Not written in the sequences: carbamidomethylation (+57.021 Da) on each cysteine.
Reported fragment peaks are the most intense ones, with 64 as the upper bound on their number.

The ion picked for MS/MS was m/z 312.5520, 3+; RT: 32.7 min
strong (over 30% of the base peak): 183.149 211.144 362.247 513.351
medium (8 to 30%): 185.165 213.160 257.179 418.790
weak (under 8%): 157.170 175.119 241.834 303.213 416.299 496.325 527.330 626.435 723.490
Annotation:
mz,ion
175.119,y1
303.213,y2
416.299,y3
513.351,y4
257.179,y4++
626.435,y5
723.490,y6
362.247,y6++
241.834,y6+++
418.790,y7++
213.160,b2
496.325,y4-NH3
185.165,a2
183.149,internal-LP-CO
211.144,internal-LP
Assignment: VLPLPLKR
Confidence: very strong, 99%
PTMs: none
Precursor mass error: +1.5 ppm
Explained intensity: 99%
Protein: Biotin-acetyl-CoA-carboxylase ligase (TGME49_289760, S8F021)
Location: 418-425
Neutral mass: 934.634 Da
Order not shown by the fragments: none

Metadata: The origin of the sample is Toxoplasma gondii ME49. Biotinylated proteins enriched on streptavidin magnetic beads, separated by SDS-PAGE, in-gel reduced, alkylated and trypsin-digested; peptides analysed by LC-MS/MS on Orbitrap Astral and Orbitrap Eclipse. The digest was prepared with trypsin.